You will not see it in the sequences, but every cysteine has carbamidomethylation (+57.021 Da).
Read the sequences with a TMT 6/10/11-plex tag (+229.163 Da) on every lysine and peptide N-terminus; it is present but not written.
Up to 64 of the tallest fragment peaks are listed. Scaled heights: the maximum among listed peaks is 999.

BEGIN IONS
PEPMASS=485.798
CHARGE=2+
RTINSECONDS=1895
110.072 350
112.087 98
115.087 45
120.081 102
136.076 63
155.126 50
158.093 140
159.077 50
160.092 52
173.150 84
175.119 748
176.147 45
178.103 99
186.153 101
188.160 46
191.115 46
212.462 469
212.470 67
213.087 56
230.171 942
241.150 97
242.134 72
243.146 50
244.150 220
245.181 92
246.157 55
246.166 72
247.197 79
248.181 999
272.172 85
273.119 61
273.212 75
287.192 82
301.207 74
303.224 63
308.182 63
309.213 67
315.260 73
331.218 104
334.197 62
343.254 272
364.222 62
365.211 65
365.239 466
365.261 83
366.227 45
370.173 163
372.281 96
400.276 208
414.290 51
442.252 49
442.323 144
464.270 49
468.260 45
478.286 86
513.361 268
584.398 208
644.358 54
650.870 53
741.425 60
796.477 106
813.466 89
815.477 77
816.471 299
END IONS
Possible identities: {"GLIAPDR": "98%"}
Species: Synechococcus elongatus | Residues whose order the peaks leave open: P5-D6
Annotation: 112.087 = imm. R-NH3, 158.093 = y1-NH3, 175.119 = y1, 230.171 = intact tag, 273.119 = y2-NH3, 287.192 = b1, 370.173 = y3-NH3, 372.281 = a2, 400.276 = b2, 513.361 = b3, 584.398 = b4, 796.477 = b6

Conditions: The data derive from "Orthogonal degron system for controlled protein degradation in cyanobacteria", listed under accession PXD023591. Sample organism: Synechococcus elongatus PCC 7942 = FACHB-805. Sample conditions: strain: PCC 7942; method: TMT labelling, nanoLC-MS/MS Q Exactive HF-X, HCD DDA; mixed conditions: uninduced, 2 h induced, 4 h induced degron system (3 replicates each). Digestion of the proteins employed trypsin.